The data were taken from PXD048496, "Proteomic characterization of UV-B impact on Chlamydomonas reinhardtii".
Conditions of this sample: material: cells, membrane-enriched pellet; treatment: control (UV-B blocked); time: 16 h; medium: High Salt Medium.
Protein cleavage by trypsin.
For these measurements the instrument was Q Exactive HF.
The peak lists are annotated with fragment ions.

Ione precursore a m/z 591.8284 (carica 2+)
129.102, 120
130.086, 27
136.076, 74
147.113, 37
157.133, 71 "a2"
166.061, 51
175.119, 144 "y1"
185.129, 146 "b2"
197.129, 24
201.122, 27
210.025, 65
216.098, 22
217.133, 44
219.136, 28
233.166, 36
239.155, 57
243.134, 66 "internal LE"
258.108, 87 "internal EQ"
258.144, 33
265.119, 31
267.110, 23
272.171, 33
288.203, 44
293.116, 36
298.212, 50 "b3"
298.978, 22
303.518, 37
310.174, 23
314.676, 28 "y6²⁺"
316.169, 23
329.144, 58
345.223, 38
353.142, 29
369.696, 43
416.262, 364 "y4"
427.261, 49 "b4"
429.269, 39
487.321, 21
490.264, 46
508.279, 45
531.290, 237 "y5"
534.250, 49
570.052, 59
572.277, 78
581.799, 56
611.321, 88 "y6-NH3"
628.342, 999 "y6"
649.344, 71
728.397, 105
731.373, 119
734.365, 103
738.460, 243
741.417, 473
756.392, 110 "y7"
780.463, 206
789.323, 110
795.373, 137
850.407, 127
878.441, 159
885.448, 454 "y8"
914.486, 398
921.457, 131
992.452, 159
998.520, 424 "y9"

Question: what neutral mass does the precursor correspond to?
The value is 1181.642 Da, the product of (m/z − 1.00728) and 2.

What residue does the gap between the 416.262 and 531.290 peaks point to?
They sit 115.028 apart, and that matches asparagine (N) with deamidation (residue mass 115.027).

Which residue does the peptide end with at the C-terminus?
Arginine, written R.

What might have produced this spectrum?
ALLEQPN[+0.9840]GLAR
Confidence: 98%

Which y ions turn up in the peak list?
y1, y4, y5, y6, y7, y8 and y9.

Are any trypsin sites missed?
Missed cleavages: none.

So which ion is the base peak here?
m/z 628.342 is identified as y6, representing the last 6 residues (PNGLAR), charge 1+.

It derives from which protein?
Clp R domain-containing protein (CHLRE_02g090850v5, A0A2K3E193), residues 135 to 145.